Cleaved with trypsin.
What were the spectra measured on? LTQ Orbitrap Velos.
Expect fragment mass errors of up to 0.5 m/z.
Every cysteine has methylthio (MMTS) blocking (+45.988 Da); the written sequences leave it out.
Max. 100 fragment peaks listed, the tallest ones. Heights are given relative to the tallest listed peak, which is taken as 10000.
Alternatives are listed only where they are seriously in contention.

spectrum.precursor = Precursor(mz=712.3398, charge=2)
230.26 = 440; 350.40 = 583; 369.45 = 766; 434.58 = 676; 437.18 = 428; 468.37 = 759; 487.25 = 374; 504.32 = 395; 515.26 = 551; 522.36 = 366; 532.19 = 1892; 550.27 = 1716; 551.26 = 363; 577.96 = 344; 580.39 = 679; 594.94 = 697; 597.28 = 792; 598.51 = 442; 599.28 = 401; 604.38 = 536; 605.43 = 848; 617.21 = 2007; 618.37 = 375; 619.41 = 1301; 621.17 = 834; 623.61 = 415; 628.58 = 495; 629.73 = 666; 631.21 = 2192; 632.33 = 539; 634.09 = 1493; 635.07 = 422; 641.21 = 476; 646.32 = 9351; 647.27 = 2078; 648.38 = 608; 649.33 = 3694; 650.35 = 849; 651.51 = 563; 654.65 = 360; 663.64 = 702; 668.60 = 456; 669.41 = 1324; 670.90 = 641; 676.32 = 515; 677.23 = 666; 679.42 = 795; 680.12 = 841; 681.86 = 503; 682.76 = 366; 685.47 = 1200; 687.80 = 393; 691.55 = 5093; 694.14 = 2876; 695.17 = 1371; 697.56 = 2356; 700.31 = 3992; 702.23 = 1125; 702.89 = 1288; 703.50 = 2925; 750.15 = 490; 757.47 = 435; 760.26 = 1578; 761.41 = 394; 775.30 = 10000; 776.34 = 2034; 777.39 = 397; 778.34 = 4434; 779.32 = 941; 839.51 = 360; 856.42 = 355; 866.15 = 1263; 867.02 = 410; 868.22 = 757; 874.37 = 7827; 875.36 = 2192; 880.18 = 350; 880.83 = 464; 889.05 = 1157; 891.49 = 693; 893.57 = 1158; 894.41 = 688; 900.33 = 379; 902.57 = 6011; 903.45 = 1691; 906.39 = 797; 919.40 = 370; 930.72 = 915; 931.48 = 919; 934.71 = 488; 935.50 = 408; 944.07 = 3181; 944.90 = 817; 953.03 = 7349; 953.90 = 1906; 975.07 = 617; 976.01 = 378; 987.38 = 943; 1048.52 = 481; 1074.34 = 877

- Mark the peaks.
  646.32 [y6] | 775.30 [y7 +E] | 874.37 [y8 +V] | 987.38 [y9 +L] | 619.41 [y11^2+ +YS] | 437.18 [b4] | 550.27 [b5 +L] | 649.33 [b6 +V] | 778.34 [b7 +E] | 856.42 [y8-H2O] | 631.21 [b6-H2O] | 760.26 [b7-H2O] | 532.19 [b5-H2O or y5-NH3] | 703.50 [p-H2O^2+] | 551.26 [b5 13C] | 632.33 [b6-H2O 13C] | 647.27 [y6 13C] | 650.35 [b6 13C] | 761.41 [b7-H2O 13C] | 776.34 [y7 13C] | 779.32 [b7 13C]

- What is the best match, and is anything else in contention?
  GEYSLVEPDGTTR, probability 99%

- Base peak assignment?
  The peak at m/z 775.30 belongs to y7, i.e. the last 7 residues (EPDGTTR), charge 1+.